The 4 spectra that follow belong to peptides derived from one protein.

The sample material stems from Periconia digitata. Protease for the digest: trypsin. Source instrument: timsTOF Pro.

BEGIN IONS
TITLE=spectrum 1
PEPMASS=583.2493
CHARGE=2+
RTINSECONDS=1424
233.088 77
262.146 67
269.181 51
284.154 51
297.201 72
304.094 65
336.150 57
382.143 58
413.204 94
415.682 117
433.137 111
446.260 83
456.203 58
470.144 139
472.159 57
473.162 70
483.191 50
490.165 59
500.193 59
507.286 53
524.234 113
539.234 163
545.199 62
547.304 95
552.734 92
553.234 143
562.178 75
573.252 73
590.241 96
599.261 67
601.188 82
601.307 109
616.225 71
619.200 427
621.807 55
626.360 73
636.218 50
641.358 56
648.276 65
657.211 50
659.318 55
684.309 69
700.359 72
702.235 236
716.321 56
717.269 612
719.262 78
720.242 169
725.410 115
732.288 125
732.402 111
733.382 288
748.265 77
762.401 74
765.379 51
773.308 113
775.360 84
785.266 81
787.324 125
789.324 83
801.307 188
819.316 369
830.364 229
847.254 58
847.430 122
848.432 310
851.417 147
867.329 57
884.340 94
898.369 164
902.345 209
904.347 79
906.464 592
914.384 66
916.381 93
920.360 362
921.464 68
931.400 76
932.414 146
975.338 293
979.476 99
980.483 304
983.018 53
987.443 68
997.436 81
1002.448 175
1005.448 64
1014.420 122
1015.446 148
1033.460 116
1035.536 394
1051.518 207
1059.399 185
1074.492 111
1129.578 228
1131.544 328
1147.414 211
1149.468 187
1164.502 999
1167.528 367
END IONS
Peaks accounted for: 304.094 = b3+ | 433.137 = b4+ | 446.260 = y4+ | 490.165 = b5+ | 547.304 = y5+ | 601.188 = b6-H2O+ | 619.200 = b6+ | 659.318 = y6-NH3+ | 702.235 = b7-H2O+ | 720.242 = b7+ | 733.382 = y7+ | 801.307 = b8-H2O+ | 819.316 = b8+ | 902.345 = b9-H2O+ | 920.360 = b9+ | 1005.448 = a10+ | 1015.446 = b10-H2O+ | 1033.460 = b10+
Best hit: GDMEGETVTIN (almost certain)

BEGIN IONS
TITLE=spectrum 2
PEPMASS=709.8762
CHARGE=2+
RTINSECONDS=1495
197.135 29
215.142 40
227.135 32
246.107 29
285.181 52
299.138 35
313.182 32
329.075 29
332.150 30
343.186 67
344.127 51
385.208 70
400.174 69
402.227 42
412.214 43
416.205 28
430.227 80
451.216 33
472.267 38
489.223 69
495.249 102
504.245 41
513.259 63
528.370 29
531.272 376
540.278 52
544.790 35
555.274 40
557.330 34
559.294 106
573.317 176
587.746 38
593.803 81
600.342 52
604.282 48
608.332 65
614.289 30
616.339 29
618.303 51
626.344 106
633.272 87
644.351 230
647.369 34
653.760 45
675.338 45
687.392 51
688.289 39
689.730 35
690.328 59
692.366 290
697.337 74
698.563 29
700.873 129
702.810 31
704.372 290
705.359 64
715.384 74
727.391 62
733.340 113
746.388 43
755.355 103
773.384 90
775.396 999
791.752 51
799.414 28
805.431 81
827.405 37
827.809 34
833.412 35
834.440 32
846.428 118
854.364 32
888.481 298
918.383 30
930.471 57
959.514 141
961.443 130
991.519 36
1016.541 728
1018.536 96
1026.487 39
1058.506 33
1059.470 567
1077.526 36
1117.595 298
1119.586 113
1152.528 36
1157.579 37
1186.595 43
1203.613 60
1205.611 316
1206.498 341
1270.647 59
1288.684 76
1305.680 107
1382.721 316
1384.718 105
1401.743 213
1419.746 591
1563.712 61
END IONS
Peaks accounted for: 215.142 = b2+ | 227.135 = y2-NH3+ | 246.107 = internal STG | 313.182 = internal GAIA | 385.208 = b4-H2O+ | 472.267 = y4+ | 513.259 = b6-H2O+ | 531.272 = b6+ | 559.294 = y11++ | 573.317 = y5+ | 593.803 = y12-H2O++ | 626.344 = b7-H2O+ | 644.351 = b7+ | 700.873 = precursor-H2O++ | 704.372 = y6+ | 715.384 = b8+ | 775.396 = y7+ | 846.428 = b9+ | 888.481 = y8+ | 959.514 = y9+ | 1016.541 = y10+ | 1058.506 = b11-H2O+ | 1117.595 = y11+ | 1157.579 = b12-H2O+ | 1186.595 = y12-H2O+ | 1305.680 = y13+
Best hit: ITSTGAIAMTEVPK (almost certain)

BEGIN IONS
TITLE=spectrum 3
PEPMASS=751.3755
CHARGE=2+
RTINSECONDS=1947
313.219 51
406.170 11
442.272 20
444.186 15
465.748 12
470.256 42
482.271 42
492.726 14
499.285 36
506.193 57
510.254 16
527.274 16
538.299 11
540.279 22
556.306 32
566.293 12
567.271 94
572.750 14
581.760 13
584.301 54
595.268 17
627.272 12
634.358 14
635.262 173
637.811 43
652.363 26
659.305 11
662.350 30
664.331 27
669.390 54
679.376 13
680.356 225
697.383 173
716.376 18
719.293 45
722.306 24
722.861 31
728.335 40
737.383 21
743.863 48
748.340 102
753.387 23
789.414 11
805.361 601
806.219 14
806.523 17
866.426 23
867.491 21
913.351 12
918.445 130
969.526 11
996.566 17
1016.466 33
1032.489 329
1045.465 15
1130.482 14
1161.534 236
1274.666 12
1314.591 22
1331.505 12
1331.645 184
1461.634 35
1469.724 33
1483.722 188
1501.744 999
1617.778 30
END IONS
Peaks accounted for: 470.256 = b5+ | 556.306 = a6+ | 566.293 = b6-H2O+ | 567.271 = b6-NH3+ | 572.750 = y10-NH3++ | 584.301 = b6+ | 635.262 = y5+ | 637.811 = y11++ | 669.390 = a7+ | 679.376 = b7-H2O+ | 680.356 = b7-NH3+ | 697.383 = b7+ | 722.861 = y13++ | 737.383 = b8-NH3+ | 748.340 = y6+ | 805.361 = y7+ | 867.491 = b9+ | 918.445 = y8+ | 1032.489 = y9+ | 1161.534 = y10+ | 1314.591 = y12-NH3+ | 1331.645 = y12+ | 1501.744 = precursor+
Best hit: GLGLENIGLETDDR (almost certain)

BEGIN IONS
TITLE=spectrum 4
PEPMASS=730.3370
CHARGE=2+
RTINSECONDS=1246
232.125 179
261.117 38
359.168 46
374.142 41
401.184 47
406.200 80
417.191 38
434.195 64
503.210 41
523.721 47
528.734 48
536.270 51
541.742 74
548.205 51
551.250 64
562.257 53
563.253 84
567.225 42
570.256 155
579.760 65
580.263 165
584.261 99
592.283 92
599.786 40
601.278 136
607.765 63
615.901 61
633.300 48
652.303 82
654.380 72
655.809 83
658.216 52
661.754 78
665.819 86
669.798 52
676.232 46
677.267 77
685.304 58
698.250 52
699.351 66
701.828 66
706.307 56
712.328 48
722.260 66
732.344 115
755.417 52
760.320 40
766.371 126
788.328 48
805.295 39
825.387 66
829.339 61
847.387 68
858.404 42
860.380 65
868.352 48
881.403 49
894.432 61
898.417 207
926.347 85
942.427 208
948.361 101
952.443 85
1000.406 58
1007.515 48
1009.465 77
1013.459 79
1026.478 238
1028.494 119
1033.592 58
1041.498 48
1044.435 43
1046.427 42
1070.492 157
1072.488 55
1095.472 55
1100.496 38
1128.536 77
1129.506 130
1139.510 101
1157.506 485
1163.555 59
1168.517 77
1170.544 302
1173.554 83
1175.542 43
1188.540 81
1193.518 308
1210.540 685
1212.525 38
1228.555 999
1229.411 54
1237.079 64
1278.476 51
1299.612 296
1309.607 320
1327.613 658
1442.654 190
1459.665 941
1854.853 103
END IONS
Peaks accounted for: 232.125 = y2+ | 434.195 = b5+ | 562.257 = b6+ | 570.256 = b11-H2O++ | 655.809 = b13-NH3++ | 701.828 = y13++ | 766.371 = y7-NH3+ | 788.328 = b8-H2O+ | 881.403 = y8-NH3+ | 898.417 = y8+ | 926.347 = b9-NH3+ | 1009.465 = y9-NH3+ | 1026.478 = y9+ | 1044.435 = b10+ | 1139.510 = b11-H2O+ | 1157.506 = b11+ | 1173.554 = y10+ | 1210.540 = b12-H2O+ | 1228.555 = b12+ | 1309.607 = b13-H2O+ | 1327.613 = b13+ | 1459.665 = precursor+
Best hit: GTGAFQDEHTIAVN (almost certain)

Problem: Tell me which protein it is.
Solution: Dihydrolipoyl dehydrogenase (PDIGIT_LOCUS8031, A0A9W4XRK9).

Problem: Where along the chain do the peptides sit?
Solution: GTGAFQDEHTIAVN (155-168), ITSTGAIAMTEVPK (204-217), GDMEGETVTIN (284-294), GLGLENIGLETDDR (323-336).

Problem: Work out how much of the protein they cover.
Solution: 53 out of 510 residues (10%).